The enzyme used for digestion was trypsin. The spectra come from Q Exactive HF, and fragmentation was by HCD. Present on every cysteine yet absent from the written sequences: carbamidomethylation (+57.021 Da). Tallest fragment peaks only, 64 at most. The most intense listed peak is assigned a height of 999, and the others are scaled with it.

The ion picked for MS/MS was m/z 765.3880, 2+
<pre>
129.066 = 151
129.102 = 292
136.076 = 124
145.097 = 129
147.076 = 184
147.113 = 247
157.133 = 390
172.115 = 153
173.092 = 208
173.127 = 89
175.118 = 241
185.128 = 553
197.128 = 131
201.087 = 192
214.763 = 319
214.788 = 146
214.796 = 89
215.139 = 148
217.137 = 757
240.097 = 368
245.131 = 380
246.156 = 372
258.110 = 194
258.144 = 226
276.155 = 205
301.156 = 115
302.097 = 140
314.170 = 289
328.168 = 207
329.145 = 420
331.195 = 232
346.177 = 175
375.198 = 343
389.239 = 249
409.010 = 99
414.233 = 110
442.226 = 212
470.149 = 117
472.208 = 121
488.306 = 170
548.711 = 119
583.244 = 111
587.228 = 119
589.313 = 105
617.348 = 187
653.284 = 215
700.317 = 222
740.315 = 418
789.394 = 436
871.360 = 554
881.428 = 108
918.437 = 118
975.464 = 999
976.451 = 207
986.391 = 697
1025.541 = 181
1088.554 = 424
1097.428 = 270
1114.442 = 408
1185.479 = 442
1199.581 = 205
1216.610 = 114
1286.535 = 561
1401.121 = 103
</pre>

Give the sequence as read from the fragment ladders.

The precursor is at m/z 765.3880, its charge is 2+, and its neutral mass is 1528.761 Da.

We read the y series from the C-terminus, starting from water plus a proton (19.018):
y1 147.113: +128.095 = K
y2 276.155: +129.042 = E
y3 389.239: +113.084 = L/I
y4 488.306: +99.067 = V
y5 617.348: +129.042 = E
y7 789.394: +172.046 = a gap, perhaps D + G
y8 918.437: +129.043 = E
y9 975.464: +57.027 = G
y10 1088.554: +113.090 = L/I
y11 1216.610: +128.056 = Q
MH+ - last y ion: 313.16 = an unread stretch

Beginning at a proton (1.007), read the b ions from the N-terminus:
b2 185.128: +184.121 = a gap, perhaps A + L/I
b3 314.170: +129.042 = E
b4 442.226: +128.056 = Q

Reading, N- to C-terminus: <184.121>EQLGE<172.046>EVLEK (unresolved stretches are given as masses). L = Leu or Ile.

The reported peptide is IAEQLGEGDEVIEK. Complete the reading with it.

Gap 184.121 -> IA (184.121)
Gap 172.046 -> GD (172.048)
Total: 1528.762 Da calculated, 1528.761 Da from the precursor.

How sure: 99%
Identified fragments:
975.464 → y9
185.128 → b2
789.394 → y7
1088.554 → y10
329.145 → int AEQ
157.133 → a2
129.102 → y1-H2O
314.170 → b3
389.239 → y3
147.113 → y1
258.144 → y2-H2O
442.226 → b4
276.155 → y2
1199.581 → y11-NH3
617.348 → y5
488.306 → y4
302.097 → int EGD
918.437 → y8
1216.610 → y11
414.233 → a4
Probable co-eluting peptide: MLTAQDMSYDEAR, charge 2, m/z 765.83; its peaks: y1 175.118, b2 245.131, y2 246.156, b3 346.177, y3 375.198, y5 653.284, y6 740.315, y7 871.360, y8 986.391, y9 1114.442, y10 1185.479, y11 1286.535